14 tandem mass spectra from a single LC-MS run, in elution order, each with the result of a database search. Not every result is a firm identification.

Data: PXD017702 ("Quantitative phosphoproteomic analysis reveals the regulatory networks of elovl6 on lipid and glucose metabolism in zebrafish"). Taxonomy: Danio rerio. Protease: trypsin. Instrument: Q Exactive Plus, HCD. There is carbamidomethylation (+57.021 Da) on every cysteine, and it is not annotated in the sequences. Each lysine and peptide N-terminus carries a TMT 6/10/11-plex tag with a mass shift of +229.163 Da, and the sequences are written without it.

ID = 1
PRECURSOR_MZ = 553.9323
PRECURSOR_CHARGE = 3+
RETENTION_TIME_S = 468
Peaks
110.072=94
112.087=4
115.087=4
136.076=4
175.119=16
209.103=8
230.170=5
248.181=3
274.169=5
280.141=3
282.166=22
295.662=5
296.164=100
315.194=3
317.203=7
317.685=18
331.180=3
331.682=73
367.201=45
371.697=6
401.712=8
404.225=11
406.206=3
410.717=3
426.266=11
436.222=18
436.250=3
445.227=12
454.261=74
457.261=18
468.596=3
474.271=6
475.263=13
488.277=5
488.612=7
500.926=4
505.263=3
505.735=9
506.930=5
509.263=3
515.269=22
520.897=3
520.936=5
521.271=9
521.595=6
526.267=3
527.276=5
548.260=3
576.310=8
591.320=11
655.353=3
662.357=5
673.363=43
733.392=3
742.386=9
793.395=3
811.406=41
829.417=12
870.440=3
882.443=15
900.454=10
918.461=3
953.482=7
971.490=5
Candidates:
1. SHHAASS[Phospho]PTAGATR: almost certain, 98%
Ion assignments: 110.072 [immonium H], 112.087 [immonium R-NH3], 175.119 [y1], 209.103 [int. HA], 230.170 [cleaved tag], 280.141 [int. HAA], 296.164 [b3++], 317.203 [b1], 331.682 [b4++], 367.201 [b5++], 371.697 [y8-H3PO4++], 401.712 [b6-H2O++], 404.225 [y4], 410.717 [b6++], 426.266 [a2], 436.250 [b2-H2O], 445.227 [b7-H3PO4++], 454.261 [b2], 475.263 [y5], 521.271 [precursor-H3PO4+++], 548.260 [precursor-NH3+++], 576.310 [y6], 591.320 [b3], 655.353 [y7-H2O], 662.357 [b4], 673.363 [y7], 733.392 [b5], 742.386 [y8-H3PO4], 829.417 [y9-H3PO4], 900.454 [y10-H3PO4], 971.490 [y11-H3PO4]

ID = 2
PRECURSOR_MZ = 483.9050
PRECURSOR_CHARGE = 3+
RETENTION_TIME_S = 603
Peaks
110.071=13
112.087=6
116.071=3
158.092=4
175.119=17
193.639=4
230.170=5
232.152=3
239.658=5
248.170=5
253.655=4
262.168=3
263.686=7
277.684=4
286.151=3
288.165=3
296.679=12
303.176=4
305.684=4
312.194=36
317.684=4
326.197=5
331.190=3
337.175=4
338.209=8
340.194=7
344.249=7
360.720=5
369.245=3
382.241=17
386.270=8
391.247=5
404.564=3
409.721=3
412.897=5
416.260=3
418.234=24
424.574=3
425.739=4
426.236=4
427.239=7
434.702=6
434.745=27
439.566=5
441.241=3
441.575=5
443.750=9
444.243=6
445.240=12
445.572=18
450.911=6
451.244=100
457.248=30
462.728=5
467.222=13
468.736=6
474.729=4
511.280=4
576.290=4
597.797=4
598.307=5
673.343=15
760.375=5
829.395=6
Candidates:
1. RHS[Phospho]SPCIQR: highly likely, 90%
2. RHSS[Phospho]PCIQR: less likely, 10%
These differ only in where the modification sits.
Ion assignments, assuming the first: 110.071 [immonium H], 112.087 [immonium R-NH3], 158.092 [y1-NH3], 175.119 [y1], 193.639 [b1++], 230.170 [cleaved tag], 253.655 [b2-NH3++], 262.168 [b2++], 286.151 [y2-NH3], 296.679 [b3-H3PO4++], 303.176 [y2], 337.175 [y5++], 340.194 [b4-H3PO4++], 386.270 [b1], 416.260 [y3], 451.244 [precursor-H3PO4+++], 468.736 [b6-H3PO4++], 576.290 [y4], 673.343 [y5], 760.375 [y6], 829.395 [y7-H3PO4]

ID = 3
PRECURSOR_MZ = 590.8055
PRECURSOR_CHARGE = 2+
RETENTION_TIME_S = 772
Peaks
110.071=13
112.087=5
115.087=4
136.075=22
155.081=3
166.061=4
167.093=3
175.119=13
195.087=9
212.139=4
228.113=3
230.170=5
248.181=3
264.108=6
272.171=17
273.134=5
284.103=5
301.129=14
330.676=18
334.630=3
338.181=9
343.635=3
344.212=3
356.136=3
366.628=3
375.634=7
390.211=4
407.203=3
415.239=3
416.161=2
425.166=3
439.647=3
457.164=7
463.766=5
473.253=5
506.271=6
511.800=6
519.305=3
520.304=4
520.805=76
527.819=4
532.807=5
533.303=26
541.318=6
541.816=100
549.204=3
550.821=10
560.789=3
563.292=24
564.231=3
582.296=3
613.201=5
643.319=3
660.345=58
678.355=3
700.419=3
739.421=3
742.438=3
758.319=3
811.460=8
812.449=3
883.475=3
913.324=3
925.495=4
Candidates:
1. NELRS[Phospho]PR: almost certain, 99%
Ion assignments: 112.087 [immonium R-NH3], 175.119 [y1], 230.170 [cleaved tag], 272.171 [y2], 344.212 [b1], 473.253 [b2], 541.816 [precursor-H3PO4++], 582.296 [precursor-NH3++], 739.421 [y6-H3PO4], 742.438 [b4], 811.460 [b5-H3PO4]

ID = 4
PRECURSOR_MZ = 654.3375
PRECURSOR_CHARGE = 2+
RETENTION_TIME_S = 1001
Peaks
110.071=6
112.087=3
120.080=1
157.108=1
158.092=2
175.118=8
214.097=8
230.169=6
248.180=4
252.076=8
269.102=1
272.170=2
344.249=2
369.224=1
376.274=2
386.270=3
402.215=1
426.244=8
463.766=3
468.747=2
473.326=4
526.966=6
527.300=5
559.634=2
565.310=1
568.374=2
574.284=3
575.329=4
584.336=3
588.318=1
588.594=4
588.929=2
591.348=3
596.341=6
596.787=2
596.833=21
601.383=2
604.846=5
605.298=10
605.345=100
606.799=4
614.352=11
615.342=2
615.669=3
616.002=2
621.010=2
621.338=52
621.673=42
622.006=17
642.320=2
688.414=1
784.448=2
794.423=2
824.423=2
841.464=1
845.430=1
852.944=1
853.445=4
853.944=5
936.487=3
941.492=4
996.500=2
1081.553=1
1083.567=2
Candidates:
1. RLS[Phospho]SEGPPR: highly likely, 95%
Ion assignments: 112.087 [immonium R-NH3], 157.108 [y1-H2O], 158.092 [y1-NH3], 175.118 [y1], 230.169 [cleaved tag], 272.170 [y2], 369.224 [y3], 386.270 [b1], 426.244 [y4], 568.374 [b3-H3PO4], 605.345 [precursor-H3PO4++], 642.320 [y6], 784.448 [b5-H3PO4], 824.423 [y8-H3PO4], 841.464 [b6-H3PO4]

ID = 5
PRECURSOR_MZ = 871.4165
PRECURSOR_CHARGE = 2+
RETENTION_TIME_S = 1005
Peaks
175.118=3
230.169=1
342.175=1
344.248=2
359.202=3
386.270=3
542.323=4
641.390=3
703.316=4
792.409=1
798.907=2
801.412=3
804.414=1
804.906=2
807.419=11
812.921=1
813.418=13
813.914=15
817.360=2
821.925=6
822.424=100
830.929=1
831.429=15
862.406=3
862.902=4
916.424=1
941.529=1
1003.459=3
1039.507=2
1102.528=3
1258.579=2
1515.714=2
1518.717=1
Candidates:
1. RSS[Phospho]VSVNPSCPSR: about even, 55%
2. RS[Phospho]SVSVNPSCPSR: about even, 40%
These differ only in where the modification sits.
Ion assignments, assuming the first: 175.118 [y1], 230.169 [cleaved tag], 342.175 [y3-NH3], 359.202 [y3], 386.270 [b1], 542.323 [b3-H3PO4], 641.390 [b4-H3PO4], 703.316 [y6], 817.360 [y7], 822.424 [precursor-H3PO4++], 862.406 [precursor-H2O++], 862.902 [precursor-NH3++], 916.424 [y8], 941.529 [b7-H3PO4], 1003.459 [y9], 1039.507 [b7], 1102.528 [y10], 1258.579 [y12-H3PO4]

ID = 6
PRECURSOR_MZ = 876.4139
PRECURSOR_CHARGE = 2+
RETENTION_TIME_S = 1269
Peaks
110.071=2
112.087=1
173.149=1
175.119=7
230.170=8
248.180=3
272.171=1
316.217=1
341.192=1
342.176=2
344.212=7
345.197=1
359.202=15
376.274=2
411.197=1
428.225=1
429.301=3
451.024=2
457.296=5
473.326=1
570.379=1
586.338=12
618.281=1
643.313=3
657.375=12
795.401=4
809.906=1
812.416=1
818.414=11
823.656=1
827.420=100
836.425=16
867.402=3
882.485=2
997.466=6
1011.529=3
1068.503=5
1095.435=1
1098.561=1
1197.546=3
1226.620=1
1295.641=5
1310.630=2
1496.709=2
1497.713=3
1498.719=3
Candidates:
1. NLEAPQESQS[Phospho]PSR: almost certain, 99%
Ion assignments: 112.087 [immonium R-NH3], 175.119 [y1], 230.170 [cleaved tag], 316.217 [a1], 341.192 [y3-H2O], 342.176 [y3-NH3], 344.212 [b1], 359.202 [y3], 428.225 [y4-H3PO4], 429.301 [a2], 457.296 [b2], 586.338 [b3], 643.313 [y6-H3PO4], 657.375 [b4], 827.420 [precursor-H3PO4++], 867.402 [precursor-H2O++], 882.485 [b6], 997.466 [y9-H3PO4], 1011.529 [b7], 1068.503 [y10-H3PO4], 1095.435 [y9], 1098.561 [b8], 1197.546 [y11-H3PO4], 1226.620 [b9], 1295.641 [b10-H3PO4], 1310.630 [y12-H3PO4]

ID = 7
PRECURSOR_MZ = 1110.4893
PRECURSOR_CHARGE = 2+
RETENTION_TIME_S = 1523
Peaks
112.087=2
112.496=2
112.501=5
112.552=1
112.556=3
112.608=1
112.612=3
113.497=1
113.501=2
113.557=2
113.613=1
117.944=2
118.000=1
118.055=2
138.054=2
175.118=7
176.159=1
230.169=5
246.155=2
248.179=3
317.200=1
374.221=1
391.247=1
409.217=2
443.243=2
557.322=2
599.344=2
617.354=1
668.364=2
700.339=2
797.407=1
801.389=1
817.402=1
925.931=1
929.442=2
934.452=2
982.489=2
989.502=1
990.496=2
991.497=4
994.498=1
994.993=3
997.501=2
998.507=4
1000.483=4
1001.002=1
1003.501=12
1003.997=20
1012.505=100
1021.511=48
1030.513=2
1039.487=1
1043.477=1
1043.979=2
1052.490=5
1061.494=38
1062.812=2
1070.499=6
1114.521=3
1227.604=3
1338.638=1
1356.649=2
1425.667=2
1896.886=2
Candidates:
1. SGS[Phospho]RS[Phospho]EINAGATYQYAR: almost certain, 98%
Ion assignments: 112.087 [immonium R-NH3], 175.118 [y1], 230.169 [cleaved tag], 246.155 [y2], 317.200 [b1], 374.221 [b2], 409.217 [y3], 443.243 [b3-H3PO4], 599.344 [b4-H3PO4], 700.339 [y5], 801.389 [y6], 929.442 [y8], 1000.483 [y9], 1061.494 [precursor-H3PO4++], 1114.521 [y10], 1227.604 [y11], 1338.638 [y12-H2O], 1356.649 [y12], 1425.667 [y13-H3PO4]

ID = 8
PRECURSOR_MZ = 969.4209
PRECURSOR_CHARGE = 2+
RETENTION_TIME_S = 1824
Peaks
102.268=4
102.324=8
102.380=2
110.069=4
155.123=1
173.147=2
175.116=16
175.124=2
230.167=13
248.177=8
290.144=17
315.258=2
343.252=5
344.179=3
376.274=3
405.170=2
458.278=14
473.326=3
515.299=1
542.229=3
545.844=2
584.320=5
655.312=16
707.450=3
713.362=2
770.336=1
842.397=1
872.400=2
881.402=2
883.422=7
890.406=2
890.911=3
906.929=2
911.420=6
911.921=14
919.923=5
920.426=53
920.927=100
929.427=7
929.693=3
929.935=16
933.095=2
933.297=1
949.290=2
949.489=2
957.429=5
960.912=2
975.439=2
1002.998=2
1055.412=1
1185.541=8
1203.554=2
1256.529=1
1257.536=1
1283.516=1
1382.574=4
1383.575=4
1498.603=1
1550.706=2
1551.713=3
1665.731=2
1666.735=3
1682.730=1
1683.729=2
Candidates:
1. LDGS[Phospho]EEDLDLHDDR: almost certain, 99%
Ion assignments: 110.069 [immonium H], 175.116 [y1], 230.167 [cleaved tag], 290.144 [y2], 315.258 [a1], 343.252 [b1], 405.170 [y3], 458.278 [b2], 515.299 [b3], 542.229 [y4], 584.320 [b4-H3PO4], 655.312 [y5], 713.362 [b5-H3PO4], 770.336 [y6], 842.397 [b6-H3PO4], 883.422 [y7], 920.426 [precursor-H3PO4++], 920.927 [precursor-H3PO4++ isotope], 957.429 [b7-H3PO4], 1055.412 [b7], 1185.541 [b9-H3PO4], 1256.529 [y10], 1257.536 [y10 isotope], 1283.516 [b9], 1382.574 [y12-H3PO4], 1383.575 [y12-H3PO4 isotope], 1550.706 [b12-H3PO4], 1551.713 [b12-H3PO4 isotope], 1665.731 [b13-H3PO4], 1666.735 [b13-H3PO4 isotope]

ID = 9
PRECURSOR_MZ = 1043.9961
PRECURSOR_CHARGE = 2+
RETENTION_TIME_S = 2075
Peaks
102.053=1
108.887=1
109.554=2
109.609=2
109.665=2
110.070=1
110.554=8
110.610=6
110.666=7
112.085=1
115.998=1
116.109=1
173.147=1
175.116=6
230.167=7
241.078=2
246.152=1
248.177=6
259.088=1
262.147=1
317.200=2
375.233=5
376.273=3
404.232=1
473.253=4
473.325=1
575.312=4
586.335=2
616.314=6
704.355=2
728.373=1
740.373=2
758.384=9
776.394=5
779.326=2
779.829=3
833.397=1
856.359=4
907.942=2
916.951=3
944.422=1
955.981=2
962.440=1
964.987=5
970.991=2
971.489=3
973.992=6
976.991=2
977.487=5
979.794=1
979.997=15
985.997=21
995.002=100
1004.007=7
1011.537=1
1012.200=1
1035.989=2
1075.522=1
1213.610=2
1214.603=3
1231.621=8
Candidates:
1. SSS[Phospho]LGDIREEEAELSR: highly likely, 90%
2. SS[Phospho]SLGDIREEEAELSR: less likely, 5%
These differ only in where the modification sits.
Ion assignments, assuming the first: 102.053 [immonium E], 112.085 [immonium R-NH3], 175.116 [y1], 230.167 [cleaved tag], 241.078 [int. EE-H2O], 259.088 [int. EE], 262.147 [y2], 317.200 [b1], 375.233 [y3], 404.232 [b2], 473.253 [b3-H3PO4], 575.312 [y5], 586.335 [b4-H3PO4], 616.314 [y10++], 704.355 [y6], 758.384 [b6-H3PO4], 833.397 [y7], 856.359 [b6], 907.942 [b15-H3PO4++], 944.422 [y8-H2O], 962.440 [y8], 995.002 [precursor-H3PO4++], 1213.610 [y10-H2O], 1214.603 [y10-NH3], 1231.621 [y10]

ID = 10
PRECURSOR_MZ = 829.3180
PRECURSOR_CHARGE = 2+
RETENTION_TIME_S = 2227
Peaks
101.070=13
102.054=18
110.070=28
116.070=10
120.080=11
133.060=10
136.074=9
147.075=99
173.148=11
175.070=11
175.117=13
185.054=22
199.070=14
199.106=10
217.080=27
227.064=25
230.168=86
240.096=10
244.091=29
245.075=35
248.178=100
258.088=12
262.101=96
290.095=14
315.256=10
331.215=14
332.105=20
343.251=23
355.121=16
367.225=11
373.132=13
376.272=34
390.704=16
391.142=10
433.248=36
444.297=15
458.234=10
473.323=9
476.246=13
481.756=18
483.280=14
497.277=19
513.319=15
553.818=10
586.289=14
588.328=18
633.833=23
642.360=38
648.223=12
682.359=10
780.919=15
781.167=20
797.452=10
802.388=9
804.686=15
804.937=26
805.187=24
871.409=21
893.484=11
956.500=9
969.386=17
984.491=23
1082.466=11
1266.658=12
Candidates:
1. TLS[Phospho]ECS[Phospho]LSEDQ: almost certain, 98%
Ion assignments: 101.070 [immonium Q], 102.054 [immonium E], 147.075 [y1], 230.168 [cleaved tag], 244.091 [y2-H2O], 245.075 [y2-NH3], 262.101 [y2], 331.215 [b1], 332.105 [int. SED], 373.132 [y3-H2O], 391.142 [y3], 444.297 [b2], 513.319 [b3-H3PO4], 642.360 [b4-H3PO4], 802.388 [b5-H3PO4], 969.386 [b6-H3PO4], 1082.466 [b7-H3PO4]

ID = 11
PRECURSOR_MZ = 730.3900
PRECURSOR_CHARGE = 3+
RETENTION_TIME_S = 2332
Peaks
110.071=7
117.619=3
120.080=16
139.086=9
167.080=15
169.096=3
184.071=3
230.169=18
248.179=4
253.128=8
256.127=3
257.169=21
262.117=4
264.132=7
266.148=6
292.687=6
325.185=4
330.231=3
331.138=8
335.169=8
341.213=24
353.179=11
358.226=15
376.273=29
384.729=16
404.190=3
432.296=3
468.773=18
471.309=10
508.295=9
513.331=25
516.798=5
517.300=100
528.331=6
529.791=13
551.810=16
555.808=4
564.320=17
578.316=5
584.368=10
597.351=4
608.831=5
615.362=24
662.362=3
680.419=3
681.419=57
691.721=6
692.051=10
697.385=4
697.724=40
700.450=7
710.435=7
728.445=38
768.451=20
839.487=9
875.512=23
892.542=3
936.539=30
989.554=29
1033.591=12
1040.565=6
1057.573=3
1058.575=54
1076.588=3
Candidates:
1. QLGSIFNS[Phospho]PPASPAHK: almost certain, 99%
Ion assignments: 110.071 [immonium H], 120.080 [immonium F], 169.096 [int. PA], 230.169 [cleaved tag], 256.127 [int. PAS], 257.169 [y2++], 262.117 [int. FN], 266.148 [int. PPA], 292.687 [y3++], 330.231 [a1], 341.213 [y4++], 353.179 [int. PPAS], 358.226 [b1], 376.273 [y1], 384.729 [y5++], 468.773 [y7++], 471.309 [b2], 508.295 [y8-H2O++], 513.331 [y2], 517.300 [y8++], 528.331 [b3], 551.810 [y9-H3PO4++], 584.368 [y3], 597.351 [b4-H2O], 608.831 [y10-H3PO4++], 615.362 [b4], 681.419 [y4], 697.724 [precursor-H3PO4+++], 700.450 [a5], 710.435 [b5-H2O], 728.445 [b5], 768.451 [y5], 839.487 [y6], 875.512 [b6], 936.539 [y7], 989.554 [b7], 1033.591 [y8], 1058.575 [b8-H3PO4]

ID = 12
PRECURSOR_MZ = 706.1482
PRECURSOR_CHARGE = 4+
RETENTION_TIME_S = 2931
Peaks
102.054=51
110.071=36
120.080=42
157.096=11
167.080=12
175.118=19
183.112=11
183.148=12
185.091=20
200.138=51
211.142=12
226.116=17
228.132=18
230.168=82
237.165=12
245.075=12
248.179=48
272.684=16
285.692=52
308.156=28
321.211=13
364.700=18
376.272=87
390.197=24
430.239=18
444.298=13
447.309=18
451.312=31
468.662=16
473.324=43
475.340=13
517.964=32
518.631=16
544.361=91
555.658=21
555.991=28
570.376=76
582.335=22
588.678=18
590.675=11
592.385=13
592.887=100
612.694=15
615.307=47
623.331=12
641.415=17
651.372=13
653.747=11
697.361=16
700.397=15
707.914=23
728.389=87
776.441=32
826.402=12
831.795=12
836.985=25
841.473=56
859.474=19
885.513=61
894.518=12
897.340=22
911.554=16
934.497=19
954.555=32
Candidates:
1. CPQIILPPSLARPAS[Phospho]PLMPPK: more likely than not, 80%
2. CPQIILPPS[Phospho]LARPASPLMPPK: less likely, 15%
These differ only in where the modification sits.
Ion assignments, assuming the first: 230.168 [cleaved tag], 237.165 [y2++], 285.692 [y3++], 376.272 [y1], 390.197 [b1], 473.324 [y2], 570.376 [y3], 615.307 [b3], 623.331 [y15+++], 700.397 [a4], 728.389 [b4], 836.985 [b13++], 841.473 [b5], 885.513 [y15-H3PO4++], 894.518 [y6-NH3], 911.554 [y6], 934.497 [y15++], 954.555 [b6]

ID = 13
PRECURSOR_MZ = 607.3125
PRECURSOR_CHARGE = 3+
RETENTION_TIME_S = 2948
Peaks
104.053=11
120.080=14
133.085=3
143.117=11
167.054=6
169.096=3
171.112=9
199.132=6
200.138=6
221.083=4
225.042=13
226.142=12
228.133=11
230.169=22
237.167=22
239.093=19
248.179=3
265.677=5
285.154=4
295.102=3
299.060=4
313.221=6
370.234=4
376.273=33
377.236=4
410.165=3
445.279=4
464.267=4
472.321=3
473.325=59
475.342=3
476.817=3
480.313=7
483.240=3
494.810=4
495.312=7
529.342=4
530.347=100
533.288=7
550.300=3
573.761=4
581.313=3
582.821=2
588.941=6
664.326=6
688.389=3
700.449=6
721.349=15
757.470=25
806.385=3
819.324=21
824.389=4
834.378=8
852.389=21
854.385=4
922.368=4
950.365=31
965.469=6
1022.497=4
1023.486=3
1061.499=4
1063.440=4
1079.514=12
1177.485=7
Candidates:
1. FSS[Phospho]MGMLGGIGPK: highly likely, 95%
Ion assignments: 104.053 [immonium M], 120.080 [immonium F], 143.117 [int. LG-CO], 171.112 [int. LG], 228.133 [int. LGG], 230.169 [cleaved tag], 237.167 [y2++], 265.677 [y3++], 285.154 [int. GGIG], 376.273 [y1], 377.236 [b1], 464.267 [b2], 473.325 [y2], 530.347 [y3], 533.288 [b3-H3PO4], 664.326 [b4-H3PO4], 700.449 [y5], 721.349 [b5-H3PO4], 757.470 [y6], 819.324 [b5], 852.389 [b6-H3PO4], 922.368 [a6], 950.365 [b6], 965.469 [b7-H3PO4], 1022.497 [b8-H3PO4], 1063.440 [b7], 1079.514 [b9-H3PO4], 1177.485 [b9]

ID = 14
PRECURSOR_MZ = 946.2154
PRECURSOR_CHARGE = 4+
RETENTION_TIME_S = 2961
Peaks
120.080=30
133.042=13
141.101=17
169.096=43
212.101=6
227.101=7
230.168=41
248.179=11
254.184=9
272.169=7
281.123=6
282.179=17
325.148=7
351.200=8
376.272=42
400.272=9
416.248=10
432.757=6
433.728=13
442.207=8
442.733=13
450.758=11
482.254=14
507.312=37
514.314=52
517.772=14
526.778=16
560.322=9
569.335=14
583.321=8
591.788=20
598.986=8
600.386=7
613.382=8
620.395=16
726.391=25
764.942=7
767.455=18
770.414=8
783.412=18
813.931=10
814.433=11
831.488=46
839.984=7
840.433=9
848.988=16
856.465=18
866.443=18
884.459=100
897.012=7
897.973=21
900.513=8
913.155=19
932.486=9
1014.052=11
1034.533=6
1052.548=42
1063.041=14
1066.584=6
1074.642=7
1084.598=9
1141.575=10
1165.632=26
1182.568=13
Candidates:
1. GLNPDGTPAICSFGGFS[Phospho]PASKPSS[Phospho]PNIMK: almost certain, 98%
Ion assignments: 120.080 [immonium F], 133.042 [immonium C(cam)], 141.101 [int. PA-CO], 169.096 [int. PA], 212.101 [int. NP], 230.168 [cleaved tag], 282.179 [int. PAI], 376.272 [y1], 400.272 [b2], 416.248 [y5++], 442.207 [int. PAIC], 450.758 [y6-H3PO4++], 507.312 [y2], 514.314 [b3], 591.788 [y8++], 598.986 [y12+++], 613.382 [int. PASK], 620.395 [y3], 726.391 [b5], 764.942 [y10-H3PO4++], 770.414 [y9++], 783.412 [b6], 813.931 [y10++], 814.433 [y10++ isotope], 831.488 [y5], 848.988 [y12-H3PO4++], 856.465 [a7], 866.443 [b7-H2O], 884.459 [b7], 897.973 [y12++], 900.513 [y6-H3PO4], 932.486 [y13-H3PO4++], 1034.533 [b9-H2O], 1052.548 [b9], 1063.041 [y16-H3PO4++], 1084.598 [y8-H3PO4], 1165.632 [b10], 1182.568 [y8]